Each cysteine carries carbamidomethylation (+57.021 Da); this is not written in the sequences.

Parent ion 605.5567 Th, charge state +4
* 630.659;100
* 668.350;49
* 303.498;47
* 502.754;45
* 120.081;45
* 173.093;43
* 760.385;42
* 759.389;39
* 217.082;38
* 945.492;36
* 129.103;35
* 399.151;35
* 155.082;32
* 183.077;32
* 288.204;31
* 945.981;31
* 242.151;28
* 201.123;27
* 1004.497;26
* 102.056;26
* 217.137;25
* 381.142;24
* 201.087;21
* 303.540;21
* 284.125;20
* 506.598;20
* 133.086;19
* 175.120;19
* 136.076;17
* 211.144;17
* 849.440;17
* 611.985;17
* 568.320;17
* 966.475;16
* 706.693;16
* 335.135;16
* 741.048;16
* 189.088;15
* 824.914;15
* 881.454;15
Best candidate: EATDLGALMHFTKPFDIDELR (prob. 0.99)
PTMs: none | Formula: C108H167N27O34S | Share of listed intensity explained: 66% | Cleavages seen: 11 of 20 | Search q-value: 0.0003 | Protein match: Response regulator (KB449_28260, A0ABT6TSF4) | Protein positions: 92-112 | Order not fixed by the main ion series: E1-A2, G6-A7, H10-K13, P14-F15, D16-E19
Annotated peaks: 102.056 (a1); 120.081 (F immonium); 173.093 (a2); 175.120 (y1); 183.077 (b2-H2O); 189.088 (int(TD-CO)); 201.087 (b2); 217.082 (int(TD)); 242.151 (int(LGA)); 284.125 (b3-H2O); 288.204 (y2); 399.151 (b4-H2O); 502.754 (y8 2+); 506.598 (y12 3+); 630.659 (y16 3+); 668.350 (y17 3+); 706.693 (y18 3+); 759.389 (y12 2+); 760.385 (y6); 824.914 (y13 2+); 881.454 (y14 2+); 945.492 (y16 2+); 1004.497 (y8)

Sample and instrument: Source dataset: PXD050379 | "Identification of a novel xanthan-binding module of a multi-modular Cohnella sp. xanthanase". Sample source (organism): Cohnella sp. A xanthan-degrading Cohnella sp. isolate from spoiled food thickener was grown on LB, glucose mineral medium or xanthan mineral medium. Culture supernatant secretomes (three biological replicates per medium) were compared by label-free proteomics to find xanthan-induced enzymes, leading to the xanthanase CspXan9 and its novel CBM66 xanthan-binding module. Sample conditions: strain: 56 VKM B-36720; genome: JAZDQE000000000; material: culture supernatant (secretome); extract: in-gel tryptic digest. Cleavage enzyme: trypsin. Instrument: Q Exactive HF, HCD.